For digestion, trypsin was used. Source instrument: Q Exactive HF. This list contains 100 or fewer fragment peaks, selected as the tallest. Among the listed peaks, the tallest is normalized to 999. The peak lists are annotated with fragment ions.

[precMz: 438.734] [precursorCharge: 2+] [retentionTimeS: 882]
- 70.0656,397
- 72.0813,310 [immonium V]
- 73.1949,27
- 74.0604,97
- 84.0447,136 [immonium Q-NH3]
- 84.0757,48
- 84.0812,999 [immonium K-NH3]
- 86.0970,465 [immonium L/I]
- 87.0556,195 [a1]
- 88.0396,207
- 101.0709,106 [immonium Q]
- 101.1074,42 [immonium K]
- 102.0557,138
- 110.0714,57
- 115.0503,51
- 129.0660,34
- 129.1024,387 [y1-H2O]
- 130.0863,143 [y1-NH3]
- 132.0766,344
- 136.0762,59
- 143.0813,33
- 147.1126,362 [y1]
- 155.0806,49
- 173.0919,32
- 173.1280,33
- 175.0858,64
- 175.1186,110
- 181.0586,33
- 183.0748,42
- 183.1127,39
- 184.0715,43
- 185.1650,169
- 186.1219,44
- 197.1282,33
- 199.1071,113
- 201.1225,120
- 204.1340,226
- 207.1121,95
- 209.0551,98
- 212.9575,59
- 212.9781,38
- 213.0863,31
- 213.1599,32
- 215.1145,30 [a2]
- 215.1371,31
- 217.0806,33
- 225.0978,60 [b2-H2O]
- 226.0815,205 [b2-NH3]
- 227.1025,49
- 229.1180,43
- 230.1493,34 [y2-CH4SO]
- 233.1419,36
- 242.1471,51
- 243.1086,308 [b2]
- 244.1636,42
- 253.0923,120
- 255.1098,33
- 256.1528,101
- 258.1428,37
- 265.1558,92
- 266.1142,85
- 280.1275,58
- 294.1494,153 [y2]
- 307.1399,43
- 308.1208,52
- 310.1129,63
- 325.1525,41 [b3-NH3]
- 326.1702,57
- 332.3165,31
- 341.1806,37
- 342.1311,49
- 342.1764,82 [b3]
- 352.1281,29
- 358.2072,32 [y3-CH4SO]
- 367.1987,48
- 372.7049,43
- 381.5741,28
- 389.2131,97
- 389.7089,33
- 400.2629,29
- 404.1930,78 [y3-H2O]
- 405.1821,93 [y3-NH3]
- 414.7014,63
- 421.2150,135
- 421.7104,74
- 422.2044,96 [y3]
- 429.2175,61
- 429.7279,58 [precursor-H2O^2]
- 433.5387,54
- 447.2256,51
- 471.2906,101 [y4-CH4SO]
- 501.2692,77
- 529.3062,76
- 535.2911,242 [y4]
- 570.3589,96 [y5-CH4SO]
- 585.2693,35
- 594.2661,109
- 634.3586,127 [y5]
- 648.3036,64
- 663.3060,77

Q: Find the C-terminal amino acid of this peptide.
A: Residue: lysine (K).

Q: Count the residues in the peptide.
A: 7 residues.

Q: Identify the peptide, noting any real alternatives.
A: NQVIQM[+15.9949]K [very high]